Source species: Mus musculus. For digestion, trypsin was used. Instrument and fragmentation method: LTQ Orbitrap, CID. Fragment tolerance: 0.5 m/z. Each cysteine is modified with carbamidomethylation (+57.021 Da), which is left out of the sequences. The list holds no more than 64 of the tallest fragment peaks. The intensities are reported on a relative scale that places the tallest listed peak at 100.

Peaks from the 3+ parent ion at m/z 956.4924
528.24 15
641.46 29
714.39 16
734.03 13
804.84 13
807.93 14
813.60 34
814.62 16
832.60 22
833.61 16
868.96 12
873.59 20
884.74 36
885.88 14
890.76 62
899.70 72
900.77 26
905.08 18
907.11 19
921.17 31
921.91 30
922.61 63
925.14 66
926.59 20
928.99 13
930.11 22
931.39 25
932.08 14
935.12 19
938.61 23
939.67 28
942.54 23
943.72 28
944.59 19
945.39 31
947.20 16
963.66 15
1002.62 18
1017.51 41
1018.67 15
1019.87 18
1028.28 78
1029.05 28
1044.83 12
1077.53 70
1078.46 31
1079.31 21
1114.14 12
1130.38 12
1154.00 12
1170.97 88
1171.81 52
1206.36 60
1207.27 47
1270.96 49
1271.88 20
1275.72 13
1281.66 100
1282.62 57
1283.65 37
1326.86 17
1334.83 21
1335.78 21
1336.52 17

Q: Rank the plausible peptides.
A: AQQEAWVEKPSFGKPLEEHLMISGR [almost certain]

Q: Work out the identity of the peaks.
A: y11+ at 1281.66, y11++ at 641.46, y13++ at 734.03, y16++ at 899.70, y19++ at 1077.53, y20++ at 1170.97, y21++ at 1206.36, y21+++ at 804.84, y22++ at 1270.96, y23++ at 1334.83, b5+ at 528.24, b6+ at 714.39, y7+ or b7+ at 813.60, y8+ or b8+ at 942.54, y17++ or b17++ at 963.66, y18++ or b18++ at 1028.28, y11+ M+1 at 1282.62